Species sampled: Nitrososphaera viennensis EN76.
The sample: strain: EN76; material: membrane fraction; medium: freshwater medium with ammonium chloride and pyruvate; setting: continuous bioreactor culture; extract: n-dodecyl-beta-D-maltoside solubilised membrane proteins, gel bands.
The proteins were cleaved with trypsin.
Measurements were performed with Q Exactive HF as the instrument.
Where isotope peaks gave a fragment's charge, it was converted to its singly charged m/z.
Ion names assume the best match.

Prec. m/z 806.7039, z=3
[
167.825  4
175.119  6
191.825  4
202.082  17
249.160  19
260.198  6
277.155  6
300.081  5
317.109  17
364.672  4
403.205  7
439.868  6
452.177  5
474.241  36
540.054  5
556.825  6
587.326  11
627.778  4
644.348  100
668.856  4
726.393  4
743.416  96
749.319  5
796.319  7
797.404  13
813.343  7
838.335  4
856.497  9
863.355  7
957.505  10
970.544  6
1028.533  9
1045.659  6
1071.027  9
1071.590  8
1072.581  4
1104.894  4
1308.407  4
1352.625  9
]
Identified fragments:
mz,ion
175.119,y1
403.205,y3
474.241,y4
587.326,y5
644.348,y6
743.416,y7
856.497,y8
970.544,y9
1071.590,y10
202.082,b2
317.109,b3
813.343,b7
726.393,y7-NH3
300.081,b3-NH3
796.319,b7-NH3
Sequences that fit:
- NSDYSFVDSQGM[Oxidation]TNIVGIANNR: 99%
Modified residues: oxidation on M12 | Elemental formula: C100H156N30O38S | Mass error: -0.8 ppm | Intensity explained: 68% | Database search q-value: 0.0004 | Protein match: CARDB domain-containing protein (NVIE_000570, A0A060HFT4) | Residues: 47-68 | Organism: Nitrososphaera viennensis